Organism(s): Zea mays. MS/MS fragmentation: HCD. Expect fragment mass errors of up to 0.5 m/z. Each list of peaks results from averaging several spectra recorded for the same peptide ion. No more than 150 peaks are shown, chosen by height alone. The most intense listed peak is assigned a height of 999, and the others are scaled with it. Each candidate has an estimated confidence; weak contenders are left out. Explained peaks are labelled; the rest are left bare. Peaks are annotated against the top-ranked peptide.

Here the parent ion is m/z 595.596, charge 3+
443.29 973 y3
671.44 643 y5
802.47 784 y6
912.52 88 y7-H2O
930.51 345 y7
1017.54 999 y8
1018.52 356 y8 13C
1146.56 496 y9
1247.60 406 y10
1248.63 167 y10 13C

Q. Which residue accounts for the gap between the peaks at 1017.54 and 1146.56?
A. That is a gap of 129.02, so it matches glutamate (E) (residue mass 129.04).

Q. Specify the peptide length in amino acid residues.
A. It contains 15 residues.

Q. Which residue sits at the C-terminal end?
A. Arginine, i.e. R.

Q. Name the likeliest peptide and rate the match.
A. FDAGFTESQMLDHMR
Confidence: 0.99

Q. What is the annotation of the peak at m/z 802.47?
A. You are looking at y6 at m/z 802.47, which corresponds to the last 6 residues (MLDHMR), charge 1+.